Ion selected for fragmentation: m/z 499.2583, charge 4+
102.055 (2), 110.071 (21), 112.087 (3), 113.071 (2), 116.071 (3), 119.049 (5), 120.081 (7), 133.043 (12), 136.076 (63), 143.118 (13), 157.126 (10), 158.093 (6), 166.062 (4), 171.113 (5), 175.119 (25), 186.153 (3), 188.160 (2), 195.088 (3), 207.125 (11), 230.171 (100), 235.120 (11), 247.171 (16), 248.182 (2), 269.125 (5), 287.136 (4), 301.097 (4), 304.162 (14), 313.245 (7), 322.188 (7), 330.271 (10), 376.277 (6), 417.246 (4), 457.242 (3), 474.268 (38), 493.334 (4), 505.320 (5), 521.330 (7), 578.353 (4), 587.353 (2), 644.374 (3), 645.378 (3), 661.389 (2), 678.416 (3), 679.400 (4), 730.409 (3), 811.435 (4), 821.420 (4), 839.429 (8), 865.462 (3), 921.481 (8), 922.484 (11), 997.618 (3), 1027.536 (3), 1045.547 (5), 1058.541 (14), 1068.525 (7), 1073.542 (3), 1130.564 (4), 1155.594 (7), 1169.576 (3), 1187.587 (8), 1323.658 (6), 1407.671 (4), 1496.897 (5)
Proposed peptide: [+229.1629]-KYGTC[+57.0215]PHGGYGLGLER
How sure: 0.90
Runners-up: K[+229.1629]YGTC[+57.0215]PHGGYGLGLER, 0.05
The site of the modification is ambiguous.
PTMs: a TMT 6/10/11-plex tag on the N-terminus and carbamidomethylation on C5; Molecular formula: C85[13C]4H137N24[15N]O25S; Theoretical neutral mass: 1993.0043 Da; Precursor error: -0.1 ppm; Backbone bonds with an ion: 14 of 15; Protein: Asparagine--tRNA ligase, cytoplasmic (NARS1, O43776); Residues: 507-522; Measured neutral mass: 1993.004 Da
Peaks accounted for for the first candidate: immonium E = 102.06 | immonium H = 110.07 | immonium R-NH3 = 112.09 | immonium C(cam) = 133.04 | immonium Y = 136.08 | int(GL-CO) = 143.12 | y(1)-NH3 = 158.09 | int(GL) = 171.11 | y(1) = 175.12 | int(HG) = 195.09 | int(PH-CO) = 207.13 | tag ion = 230.17 | int(PH) = 235.12 | y(2)-NH3 = 287.14 | y(2) = 304.16 | a(1) = 330.27 | y(3) = 417.25 | y(4)-NH3 = 457.24 | y(4) = 474.27 | a(2) = 493.33 | b(2) = 521.33 | b(3) = 578.35 | y(5) = 587.35 | y(6) = 644.37 | b(4)-H2O = 661.39 | b(4) = 679.40 | a(5) = 811.44 | b(5)-H2O = 821.42 | b(5) = 839.43 | y(9) = 921.48 | a(7) = 1045.55 | y(10) = 1058.54 | b(7) = 1073.54 | b(8) = 1130.56 | y(11) = 1155.59 | b(9)-H2O = 1169.58 | b(9) = 1187.59 | b(11) = 1407.67

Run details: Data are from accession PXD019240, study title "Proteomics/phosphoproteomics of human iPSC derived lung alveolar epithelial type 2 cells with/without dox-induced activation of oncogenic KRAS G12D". This one is from Homo sapiens. Sample conditions: strain: iPSC line with NKX2-1 GFP and SFTPC tdTomato reporters; material: iPSC-derived alveolar epithelial type 2 cells; genotype: doxycycline-inducible KRAS G12D in AAVS1; extract: whole proteome; tmt mix: doxycycline vs vehicle. The digesting enzyme was trypsin. Source instrument: Q Exactive HF-X. The software merged each recognised isotope cluster into one peak at charge 1.